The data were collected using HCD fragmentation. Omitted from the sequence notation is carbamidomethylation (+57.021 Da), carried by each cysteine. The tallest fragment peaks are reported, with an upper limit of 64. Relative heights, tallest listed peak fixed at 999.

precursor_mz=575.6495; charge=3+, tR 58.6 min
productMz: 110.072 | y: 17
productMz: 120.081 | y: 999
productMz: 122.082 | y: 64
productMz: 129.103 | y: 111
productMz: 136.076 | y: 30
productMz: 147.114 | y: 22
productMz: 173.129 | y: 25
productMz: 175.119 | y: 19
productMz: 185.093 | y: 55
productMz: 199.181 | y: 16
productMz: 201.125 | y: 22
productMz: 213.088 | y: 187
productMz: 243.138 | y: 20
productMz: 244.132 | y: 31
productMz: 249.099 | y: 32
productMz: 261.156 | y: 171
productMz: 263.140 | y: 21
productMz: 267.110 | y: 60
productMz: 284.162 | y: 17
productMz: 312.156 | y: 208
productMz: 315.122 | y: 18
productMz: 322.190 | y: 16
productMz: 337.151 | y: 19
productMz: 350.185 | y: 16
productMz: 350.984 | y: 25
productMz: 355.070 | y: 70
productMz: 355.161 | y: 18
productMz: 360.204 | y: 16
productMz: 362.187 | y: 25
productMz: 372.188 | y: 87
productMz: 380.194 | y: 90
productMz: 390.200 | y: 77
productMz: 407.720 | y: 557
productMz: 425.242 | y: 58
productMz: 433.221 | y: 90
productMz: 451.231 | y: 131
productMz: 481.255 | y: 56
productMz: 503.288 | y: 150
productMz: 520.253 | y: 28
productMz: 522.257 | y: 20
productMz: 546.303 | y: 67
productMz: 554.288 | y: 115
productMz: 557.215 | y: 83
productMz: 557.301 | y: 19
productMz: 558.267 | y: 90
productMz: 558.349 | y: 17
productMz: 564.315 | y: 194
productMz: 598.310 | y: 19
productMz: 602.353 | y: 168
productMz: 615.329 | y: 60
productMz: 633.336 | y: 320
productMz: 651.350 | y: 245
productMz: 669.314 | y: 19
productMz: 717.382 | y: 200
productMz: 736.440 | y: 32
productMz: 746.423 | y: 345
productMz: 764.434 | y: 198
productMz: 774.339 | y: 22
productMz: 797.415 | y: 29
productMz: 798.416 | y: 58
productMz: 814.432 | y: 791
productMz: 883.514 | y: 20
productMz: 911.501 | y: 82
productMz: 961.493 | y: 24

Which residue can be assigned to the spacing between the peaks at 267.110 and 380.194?
Peak-to-peak difference 113.084; matches leucine or isoleucine (L/I), residue mass 113.084.

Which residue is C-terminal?
K, lysine.

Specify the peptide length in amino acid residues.
Length: 15 residues.

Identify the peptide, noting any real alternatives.
EHLALSLFPDVLENK (prob. 0.99)

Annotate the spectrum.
{"immonium H": 110.07, "immonium F": 120.08, "y1-H2O": 129.10, "y1": 147.11, "LS-CO internal": 173.13, "PD-CO internal": 185.09, "LS internal": 201.13, "PD internal": 213.09, "y4-H2O^2": 243.14, "y2-NH3": 244.13, "b2-H2O": 249.10, "y2": 261.16, "b2": 267.11, "PDV internal": 312.16, "HLA internal": 322.19, "y6-H2O^2": 350.19, "b3-H2O": 362.19, "y3-H2O": 372.19, "b3": 380.19, "y3": 390.20, "y7^2": 407.72, "PDVL internal": 425.24, "b4-H2O": 433.22, "b4": 451.23, "y8^2": 481.26, "y4": 503.29, "b5-H2O": 546.30, "PDVLE internal": 554.29, "b5": 564.32, "y5": 602.35, "b6-H2O": 633.34, "b6": 651.35, "y6": 717.38, "a7": 736.44, "b7-H2O": 746.42, "b7": 764.43, "y7-NH3": 797.42, "y7": 814.43, "b8": 911.50, "y8": 961.49}

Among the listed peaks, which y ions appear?
y1, y2, y3, y4, y5, y6, y7 and y8.